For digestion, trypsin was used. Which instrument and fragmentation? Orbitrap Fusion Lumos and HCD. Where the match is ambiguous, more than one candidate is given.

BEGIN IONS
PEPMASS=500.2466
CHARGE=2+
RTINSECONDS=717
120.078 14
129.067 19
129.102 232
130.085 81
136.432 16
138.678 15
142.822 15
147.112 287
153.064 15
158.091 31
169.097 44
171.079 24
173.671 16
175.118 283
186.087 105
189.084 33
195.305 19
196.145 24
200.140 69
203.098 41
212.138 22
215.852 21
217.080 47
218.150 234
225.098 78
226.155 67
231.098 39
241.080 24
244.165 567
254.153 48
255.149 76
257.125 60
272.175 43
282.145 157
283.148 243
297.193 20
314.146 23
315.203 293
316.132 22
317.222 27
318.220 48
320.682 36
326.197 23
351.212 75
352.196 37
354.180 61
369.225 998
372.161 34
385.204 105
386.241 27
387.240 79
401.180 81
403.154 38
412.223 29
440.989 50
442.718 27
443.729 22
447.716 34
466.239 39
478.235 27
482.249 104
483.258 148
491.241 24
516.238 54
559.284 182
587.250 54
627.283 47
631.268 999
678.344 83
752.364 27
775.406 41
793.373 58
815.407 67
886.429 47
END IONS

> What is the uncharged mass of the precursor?
With 1.00728 as the proton mass, (m/z − 1.00728) × 2 = 998.479 Da.

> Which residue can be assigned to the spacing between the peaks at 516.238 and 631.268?
The residue matching the gap of 115.030 is aspartate (D), residue mass 115.027.

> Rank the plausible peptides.
TEERDPPR
Reliability: 99%
Other candidates: none close

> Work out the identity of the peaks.
158.091	y1-17
175.118	y1
231.098	b2
255.149	y2-17
272.175	y2
316.132	b5^2+
320.682	y5^2+
351.212	y3-18
352.196	y3-17
369.225	y3
385.204	y6^2+
401.180	int ERD
466.239	y4-18
491.241	precursor-18^2+
516.238	b4
631.268	b5
752.364	y6-17